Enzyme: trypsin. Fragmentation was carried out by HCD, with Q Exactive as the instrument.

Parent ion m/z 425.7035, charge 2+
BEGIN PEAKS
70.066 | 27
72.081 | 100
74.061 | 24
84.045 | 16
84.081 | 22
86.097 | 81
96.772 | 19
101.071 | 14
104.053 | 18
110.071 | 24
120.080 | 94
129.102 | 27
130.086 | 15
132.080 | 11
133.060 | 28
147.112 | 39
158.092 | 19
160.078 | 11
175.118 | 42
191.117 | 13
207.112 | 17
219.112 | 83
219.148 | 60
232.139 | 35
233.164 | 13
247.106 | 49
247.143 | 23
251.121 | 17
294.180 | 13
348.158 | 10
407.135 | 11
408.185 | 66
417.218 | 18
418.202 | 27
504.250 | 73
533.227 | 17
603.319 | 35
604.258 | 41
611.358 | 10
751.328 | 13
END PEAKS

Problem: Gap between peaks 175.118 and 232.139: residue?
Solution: Gap 57.021: glycine (G), residue mass 57.021.

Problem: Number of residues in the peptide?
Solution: Residues: 8.

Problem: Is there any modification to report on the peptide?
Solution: Modified: yes (deamidation on N6).

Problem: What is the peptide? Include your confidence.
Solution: VFADAN[Deamidated]GR (98%)

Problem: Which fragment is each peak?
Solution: 175.118: y1; 232.139: y2; 418.202: y4; 533.227: y5; 604.258: y6; 751.328: y7; 247.143: b2; 504.250: b5; 158.092: y1-NH3; 219.148: a2; 191.117: internal FA-CO; 219.112: internal FA; 72.081: Imm-V; 120.080: Imm-F

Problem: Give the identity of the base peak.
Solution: m/z 72.081: Imm-V, the immonium ion of valine.